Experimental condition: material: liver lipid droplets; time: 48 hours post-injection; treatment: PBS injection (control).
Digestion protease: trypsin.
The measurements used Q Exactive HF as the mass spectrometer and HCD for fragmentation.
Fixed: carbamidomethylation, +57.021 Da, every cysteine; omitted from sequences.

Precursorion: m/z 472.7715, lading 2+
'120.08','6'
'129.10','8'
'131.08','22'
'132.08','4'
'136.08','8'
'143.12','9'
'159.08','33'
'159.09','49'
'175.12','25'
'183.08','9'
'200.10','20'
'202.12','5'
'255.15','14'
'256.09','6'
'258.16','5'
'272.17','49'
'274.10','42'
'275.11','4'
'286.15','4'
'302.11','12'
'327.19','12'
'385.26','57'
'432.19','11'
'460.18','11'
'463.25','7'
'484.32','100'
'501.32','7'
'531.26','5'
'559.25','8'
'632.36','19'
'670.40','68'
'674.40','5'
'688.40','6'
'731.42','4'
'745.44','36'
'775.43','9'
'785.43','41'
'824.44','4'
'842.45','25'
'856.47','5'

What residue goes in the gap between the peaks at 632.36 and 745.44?
The gap equals 113.08 and corresponds to leucine or isoleucine (L/I), which has a residue mass of 113.08.

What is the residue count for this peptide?
Its length is 8 residues.

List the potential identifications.
AQLMNLVR
Probability correct: 98%
Close rivals: none found

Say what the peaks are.
  175.12 y1+
  501.32 y4+
  632.36 y5+
  745.44 y6+
  200.10 b2+
  856.47 y7-NH3+
  183.08 b2-NH3+
Likely co-fragmented peptide: TGDWVIPR [z=2] - b2+ 159.08, y2+ 272.17, b3+ 274.10, y3+ 385.26, b4+ 460.18, y4+ 484.32, b5+ 559.25, y5+ 670.40, y6+ 785.43, y7+ 842.45